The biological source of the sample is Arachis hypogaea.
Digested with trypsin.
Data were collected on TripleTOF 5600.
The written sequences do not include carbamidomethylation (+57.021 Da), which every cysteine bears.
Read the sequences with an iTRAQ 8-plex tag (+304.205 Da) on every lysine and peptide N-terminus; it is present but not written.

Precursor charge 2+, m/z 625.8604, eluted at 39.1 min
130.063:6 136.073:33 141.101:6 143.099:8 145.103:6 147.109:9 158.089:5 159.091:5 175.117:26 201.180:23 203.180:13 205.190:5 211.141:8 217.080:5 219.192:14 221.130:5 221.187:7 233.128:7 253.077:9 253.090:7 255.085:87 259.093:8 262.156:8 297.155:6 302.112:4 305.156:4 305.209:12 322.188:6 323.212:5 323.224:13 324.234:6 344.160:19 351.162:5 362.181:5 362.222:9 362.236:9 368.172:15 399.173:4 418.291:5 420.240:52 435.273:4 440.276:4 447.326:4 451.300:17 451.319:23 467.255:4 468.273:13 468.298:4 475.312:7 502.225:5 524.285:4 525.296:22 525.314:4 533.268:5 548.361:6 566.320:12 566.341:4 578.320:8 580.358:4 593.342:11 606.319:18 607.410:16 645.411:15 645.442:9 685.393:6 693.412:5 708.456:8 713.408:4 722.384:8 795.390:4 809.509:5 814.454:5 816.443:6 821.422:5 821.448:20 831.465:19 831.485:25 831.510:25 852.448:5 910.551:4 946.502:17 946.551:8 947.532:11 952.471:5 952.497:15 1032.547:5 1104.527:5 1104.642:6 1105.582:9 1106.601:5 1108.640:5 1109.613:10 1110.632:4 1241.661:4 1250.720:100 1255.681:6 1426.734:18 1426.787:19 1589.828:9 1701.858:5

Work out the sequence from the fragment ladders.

The precursor sits at m/z 625.8604 with charge 2+, so the neutral mass is 1249.706 Da.

Starting from water plus a proton (19.018), the y series reads from the C-terminus:
y1 175.117: +156.099 = R
y2 322.188: +147.071 = F
y3 435.273: +113.085 = L/I
y4 548.361: +113.088 = L/I
y5 645.411: +97.050 = P
y6 831.485: +186.074 = W
Subtract the last y ion from the whole peptide (MH+): 419.23 = D with the terminal +304.21

Reading the b ions from the N-terminus, with a proton (1.007) as the start:
b1 420.240: +419.233 = D with the terminal +304.21
b2 606.319: +186.079 = W
b4 816.443: +210.124 = maybe L/I + P; order not shown
From the last b ion to the whole peptide (MH+ - H2O): 416.26 = a stretch that the mass alone does not identify

Match: DWPLLFR, calculated mass 1249.713 Da. Caveat: nothing in these steps tells L from I.

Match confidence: 99%
Marked peaks:
* 158.089 = y1-NH3
* 159.091 = immonium W
* 175.117 = y1
* 305.156 = y2-NH3
* 322.188 = y2
* 323.212 = y5^2+
* 420.240 = b1
* 435.273 = y3
* 548.361 = y4
* 578.320 = a2
* 606.319 = b2
* 645.411 = y5
* 814.454 = y6-NH3
* 816.443 = b4
* 831.485 = y6
* 1250.720 = prec